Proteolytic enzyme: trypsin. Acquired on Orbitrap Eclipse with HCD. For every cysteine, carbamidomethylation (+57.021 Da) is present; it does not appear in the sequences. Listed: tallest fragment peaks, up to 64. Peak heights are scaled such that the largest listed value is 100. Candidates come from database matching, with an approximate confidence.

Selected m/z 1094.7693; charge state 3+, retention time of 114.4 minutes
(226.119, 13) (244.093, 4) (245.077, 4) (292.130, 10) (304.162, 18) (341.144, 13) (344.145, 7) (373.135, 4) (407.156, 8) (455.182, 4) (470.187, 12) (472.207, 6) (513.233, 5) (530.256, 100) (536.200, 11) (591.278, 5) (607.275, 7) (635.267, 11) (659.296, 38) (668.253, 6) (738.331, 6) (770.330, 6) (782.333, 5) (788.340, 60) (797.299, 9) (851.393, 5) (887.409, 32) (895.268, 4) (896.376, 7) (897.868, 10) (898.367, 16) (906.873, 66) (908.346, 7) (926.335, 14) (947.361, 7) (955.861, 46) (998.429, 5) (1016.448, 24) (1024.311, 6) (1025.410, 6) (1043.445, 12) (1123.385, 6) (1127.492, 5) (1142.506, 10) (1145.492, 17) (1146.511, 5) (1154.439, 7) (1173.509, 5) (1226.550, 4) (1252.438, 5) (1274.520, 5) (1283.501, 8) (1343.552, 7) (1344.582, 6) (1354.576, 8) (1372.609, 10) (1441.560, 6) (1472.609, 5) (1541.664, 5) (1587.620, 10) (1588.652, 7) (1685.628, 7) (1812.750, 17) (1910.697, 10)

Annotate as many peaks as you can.
304.16: y2 +ER; 530.26: y4 +PE; 659.30: y5 +E; 788.34: y6 +E; 887.41: y7 +V; 1016.45: y8 +E; 1145.49: y9 +E; 1274.52: y10 +E; 1441.56: y11 +S[+79.9663]; 1685.63: y13 +DE; 1910.70: y15 +PQ; 955.86: y15^2+; 292.13: b2 +YQ; 407.16: b3 +D; 536.20: b4 +E; 635.27: b5 +V; 782.33: b6 +F; 896.38: b8 +GG; 1043.45: b9 +F; 1142.51: b10 +V; 1372.61: b12 +TE; 513.23: y4-NH3; 770.33: y6-H2O; 998.43: y8-H2O; 1127.49: y9-H2O; 1343.55: y11-H3PO4; 1472.61: y12-H3PO4; 1587.62: y13-H3PO4; 1812.75: y15-H3PO4; 906.87: y15-H3PO4^2+; 947.36: y15-NH3^2+; 1173.51: y20-H3PO4^2+; 1226.55: b11-NH3; 1354.58: b12-H2O; 607.28: a5; 226.12: PQ internal; 244.09: QD internal; 245.08: DE internal; 341.14: PQD internal; 344.15: DEV internal; 373.14: QDE internal; 470.19: EPQD internal

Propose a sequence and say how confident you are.
YQDEVFGGFVTEPQDES[+79.9663]EEEVEEPEER
Probability correct: 98%

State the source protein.
Ras GTPase-activating protein-binding protein 1 (G3bp1, A0A9J7JVX0), residues 133 to 159; it is shared, with other genes numbering 2.

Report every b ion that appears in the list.
b2, b3, b4, b5, b6, b8, b9, b10 and b12.

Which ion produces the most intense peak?
For m/z 530.256, the assignment is y4: the last 4 residues (PEER), charge 1+.

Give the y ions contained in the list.
y2, y4, y5, y6, y7, y8, y9, y10, y11, y13 and y15.